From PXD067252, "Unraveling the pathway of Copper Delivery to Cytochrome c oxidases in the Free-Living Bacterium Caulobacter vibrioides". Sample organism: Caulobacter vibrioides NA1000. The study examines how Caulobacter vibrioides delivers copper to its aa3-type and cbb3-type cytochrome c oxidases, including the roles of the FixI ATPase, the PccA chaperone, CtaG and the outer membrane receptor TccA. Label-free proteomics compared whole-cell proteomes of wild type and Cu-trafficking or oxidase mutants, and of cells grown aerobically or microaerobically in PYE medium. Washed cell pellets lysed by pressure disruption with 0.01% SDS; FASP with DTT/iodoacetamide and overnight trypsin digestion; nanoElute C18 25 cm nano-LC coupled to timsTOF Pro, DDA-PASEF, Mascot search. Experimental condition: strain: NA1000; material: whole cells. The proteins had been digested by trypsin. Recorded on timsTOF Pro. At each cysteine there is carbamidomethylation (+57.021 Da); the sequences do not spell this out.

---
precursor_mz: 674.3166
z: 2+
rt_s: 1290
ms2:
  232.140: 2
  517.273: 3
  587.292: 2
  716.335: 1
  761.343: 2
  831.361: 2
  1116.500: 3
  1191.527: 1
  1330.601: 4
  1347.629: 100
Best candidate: RFAPDEDAVDGR, probable, 90%
Molecular formula: C56H86N18O21; Monoisotopic mass: 1346.6215 Da; Intensity explained: 97%; Backbone bonds with an ion: 5 of 11; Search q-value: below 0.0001; Source protein: Uncharacterized protein (CCNA_01520, A0A0H3C9L7); Organism: Caulobacter vibrioides; Residues whose order the peaks leave open: F2-D5, A8-D10, G11-R12
Fragment matches:
| m/z | ion |
|---|---|
| 232.14 | y2 |
| 517.27 | y5 |
| 587.29 | b5 |
| 716.34 | b6 |
| 761.34 | y7 |
| 831.36 | b7 |
| 1116.50 | b10 |
| 1191.53 | y11 |
| 1347.63 | precursor |